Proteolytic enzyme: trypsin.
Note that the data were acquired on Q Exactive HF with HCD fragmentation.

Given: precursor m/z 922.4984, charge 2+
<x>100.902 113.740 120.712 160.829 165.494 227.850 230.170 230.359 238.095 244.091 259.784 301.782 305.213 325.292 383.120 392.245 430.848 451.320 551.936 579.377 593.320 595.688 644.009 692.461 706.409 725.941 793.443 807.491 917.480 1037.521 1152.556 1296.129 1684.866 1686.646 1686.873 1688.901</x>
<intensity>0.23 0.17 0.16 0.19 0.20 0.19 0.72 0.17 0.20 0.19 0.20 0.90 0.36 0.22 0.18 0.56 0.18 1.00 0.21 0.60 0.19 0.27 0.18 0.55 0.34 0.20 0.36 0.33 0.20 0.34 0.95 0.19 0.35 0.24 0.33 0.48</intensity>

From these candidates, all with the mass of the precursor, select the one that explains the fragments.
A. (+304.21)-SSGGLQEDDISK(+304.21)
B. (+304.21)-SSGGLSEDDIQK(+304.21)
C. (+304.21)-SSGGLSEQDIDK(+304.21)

B, i.e. (+304.21)-SSGGLSEDDIQK(+304.21). Matching the b and y ions to the spectrum gives 4 for A, 10 for B and 5 for C.

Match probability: 0.99
Fragment matches:
tag ion	305.213
b1	392.245
y1	451.320
y2	579.377
b4	593.320
y3	692.461
b5	706.409
b6	793.443
y4	807.491
b8	1037.521
b9	1152.556